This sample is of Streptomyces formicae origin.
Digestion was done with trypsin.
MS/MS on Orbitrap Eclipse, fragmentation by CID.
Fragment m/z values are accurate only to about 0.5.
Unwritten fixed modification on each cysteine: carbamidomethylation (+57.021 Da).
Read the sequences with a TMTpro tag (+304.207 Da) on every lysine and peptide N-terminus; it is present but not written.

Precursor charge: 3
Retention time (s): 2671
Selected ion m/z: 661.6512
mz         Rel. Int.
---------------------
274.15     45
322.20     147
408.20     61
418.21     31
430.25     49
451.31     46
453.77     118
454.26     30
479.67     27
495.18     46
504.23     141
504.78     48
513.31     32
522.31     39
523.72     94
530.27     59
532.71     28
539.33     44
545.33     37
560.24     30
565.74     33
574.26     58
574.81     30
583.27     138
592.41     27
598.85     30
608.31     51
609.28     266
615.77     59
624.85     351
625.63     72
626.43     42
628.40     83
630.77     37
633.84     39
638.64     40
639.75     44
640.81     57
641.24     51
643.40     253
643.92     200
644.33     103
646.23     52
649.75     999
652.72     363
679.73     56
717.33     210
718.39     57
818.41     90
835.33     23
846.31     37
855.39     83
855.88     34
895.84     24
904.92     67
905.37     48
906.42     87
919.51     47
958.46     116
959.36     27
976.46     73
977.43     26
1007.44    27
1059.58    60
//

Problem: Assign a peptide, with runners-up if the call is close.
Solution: SGPECATGTTGDDGVVR
Conf.: 99%

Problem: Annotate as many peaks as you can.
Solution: y2 = 274.15 | y4 = 430.25 | b6++ = 453.77 | b7++ = 504.23 | b8-H2O++ = 523.72 | y11++ = 539.33 | y5 = 545.33 | b9++ = 583.27 | b10-H2O++ = 624.85 | y6-NH3 = 643.40 | y7 = 717.33 | y7 iso1 = 718.39 | y8 = 818.41 | b5 = 835.33 | b15++ = 855.39 | b6 = 906.42 | y9 = 919.51 | y10-H2O = 958.46 | y10-H2O iso1 = 959.36 | y10 = 976.46 | y10 iso1 = 977.43 | b7 = 1007.44

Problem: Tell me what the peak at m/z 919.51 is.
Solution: At m/z 919.51: y9, corresponding to the last 9 residues (TTGDDGVVR), charge 1+.

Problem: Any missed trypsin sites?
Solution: Missed cleavages: none.

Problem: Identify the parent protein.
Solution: Internalin, putative (KY5_4149, A0A291QCE8), residues 2293 to 2309.